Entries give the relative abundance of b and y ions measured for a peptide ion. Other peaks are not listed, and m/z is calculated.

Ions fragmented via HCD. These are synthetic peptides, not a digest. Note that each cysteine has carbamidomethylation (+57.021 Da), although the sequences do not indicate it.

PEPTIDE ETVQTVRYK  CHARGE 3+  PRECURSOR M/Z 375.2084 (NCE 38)
147.113 100 y1
283.176 11 y4^2
310.176 43 y2
447.264 13 y7^2
466.277 57 y3
565.346 65 y4
666.393 59 y5
794.452 21 y6

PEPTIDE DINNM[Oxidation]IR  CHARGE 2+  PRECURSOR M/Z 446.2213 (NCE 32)
175.119 23 y1
229.118 18 b2
275.144 1 y4^2
288.203 19 y2
332.166 1 y5^2
343.161 2 b3
435.238 9 y3
457.204 1 b4
549.281 27 y4
604.240 1 b5
663.324 100 y5

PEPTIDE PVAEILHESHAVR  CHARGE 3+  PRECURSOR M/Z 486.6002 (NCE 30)
175.119 8 y1
197.128 18 b2
241.645 1 y4^2
268.166 4 b3
274.187 1 y2
345.224 5 y3
380.721 5 b7^2
397.208 7 b4
418.212 25 y7^2
445.243 3 b8^2
474.754 15 y8^2
482.283 7 y4
510.292 4 b5
531.296 15 y9^2
569.315 20 y5
592.807 1 b11^2
595.817 9 y10^2
623.376 1 b6
631.336 100 y11^2
680.870 45 y12^2
698.358 25 y6
835.417 26 y7
948.501 11 y8
1061.585 3 y9

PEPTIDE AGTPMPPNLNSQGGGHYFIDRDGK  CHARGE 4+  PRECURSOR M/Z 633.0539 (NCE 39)
129.066 36 b2
147.113 88 y1
159.092 48 y4^3
204.134 43 y2
230.114 40 b3
327.166 50 b4
384.193 16 y9^3
475.262 43 y4
575.786 24 y9^2
590.289 42 y5
661.318 27 y12^2
691.336 41 y19^3
703.373 51 y6
766.355 19 b8
768.863 34 y14^2
825.885 17 y15^2
850.442 100 y7
882.427 16 y16^2
939.448 17 y17^2
1013.505 63 y8
1321.628 22 y12
1322.616 19 b14

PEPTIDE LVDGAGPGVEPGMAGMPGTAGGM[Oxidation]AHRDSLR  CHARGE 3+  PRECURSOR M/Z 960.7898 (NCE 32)
175.119 9 y1
213.160 9 b2
328.187 4 b3
375.235 22 y3
385.208 3 b4
456.245 2 b5
490.262 3 y4
513.267 5 b6
667.341 4 b8
721.352 19 y14^2
766.409 3 b9
815.383 11 y16^2
850.901 9 y17^2
895.452 5 b10
916.422 2 y18^2
944.932 6 y19^2
993.459 100 y20^2
1057.980 38 y21^2
1107.514 5 y22^2
1136.025 8 y23^2
1184.551 23 y24^2
1213.062 24 y25^2
1248.581 3 y26^2
1277.091 5 y27^2
1334.605 5 y28^2

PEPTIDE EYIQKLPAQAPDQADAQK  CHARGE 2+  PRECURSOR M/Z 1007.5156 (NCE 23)
293.113 5 b2
346.208 22 y3
406.197 3 b3
534.256 5 b4
660.331 14 y6
662.351 15 b5
775.435 89 b6
804.921 10 y15^2
861.463 12 y16^2
870.434 4 b16^2
872.411 23 y8
934.463 13 b17^2
942.994 6 y17^2
943.448 21 y9
1071.583 11 b9
1142.620 15 b10
1239.596 100 y12
1352.680 17 y13
1354.700 4 b12

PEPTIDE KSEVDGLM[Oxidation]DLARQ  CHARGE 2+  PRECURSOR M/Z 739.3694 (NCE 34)
147.076 46 y1
216.134 29 b2
303.178 16 y2
345.177 29 b3
374.215 23 y3
444.245 22 b4
487.299 100 y4
559.272 49 b5
602.326 28 y5
616.294 4 b6
666.335 17 b12^2
729.378 14 b7
749.361 23 y6
862.445 9 y7
919.467 67 y8
991.440 11 b9
1034.494 55 y9
1133.562 18 y10
1262.604 13 y11
1349.637 25 y12

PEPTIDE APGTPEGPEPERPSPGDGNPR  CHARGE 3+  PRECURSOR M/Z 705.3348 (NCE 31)
169.097 8 b2
175.119 1 y1
226.119 7 b3
272.172 2 y2
327.166 25 b4
356.672 1 y7^2
424.219 1 b5
443.236 21 y4
448.715 1 y9^2
526.765 3 y10^2
553.262 1 b6
558.263 1 y5
591.286 1 y11^2
609.791 1 b12^2
610.283 2 b7
615.284 1 y6
639.813 16 y12^2
704.334 1 y13^2
712.337 2 y7
752.861 11 y14^2
778.871 1 b16^2
781.371 32 y15^2
799.369 1 y8
836.378 3 b9
836.384 3 b17^2
845.893 8 y16^2
864.895 1 b18^2
894.419 100 y17^2
896.422 4 y9
921.916 1 b19^2
944.943 3 y18^2
973.454 17 y19^2
1021.980 1 y20^2
1052.523 1 y10
1062.474 1 b11

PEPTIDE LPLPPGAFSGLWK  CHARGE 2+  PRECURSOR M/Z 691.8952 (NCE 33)
147.113 5 y1
211.144 41 b2
324.228 8 b3
333.192 5 y2
421.281 4 b4
446.276 1 y3
481.758 16 y9^2
503.298 2 y4
530.285 100 y10^2
586.827 1 y11^2
590.330 2 y5
635.353 1 y12^2
646.392 1 b7
737.398 2 y6
865.457 6 y8
937.514 1 b10
962.509 23 y9
1050.598 2 b11
1059.562 44 y10
1172.646 6 y11
1236.678 1 b12
1269.699 1 y12

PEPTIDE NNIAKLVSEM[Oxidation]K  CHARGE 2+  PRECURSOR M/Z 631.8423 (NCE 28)
147.113 13 y1
229.093 100 b2
294.148 35 y2
342.177 64 b3
413.214 23 b4
423.191 5 y3
425.739 2 y7^2
461.257 3 y8^2
510.223 42 y4
517.799 16 y9^2
541.309 4 b5
574.821 20 y10^2
609.291 27 y5
654.393 16 b6
722.375 40 y6
753.462 23 b7
840.494 4 b8
850.470 32 y7
921.507 80 y8
969.536 16 b9
1034.591 22 y9
1116.572 5 b10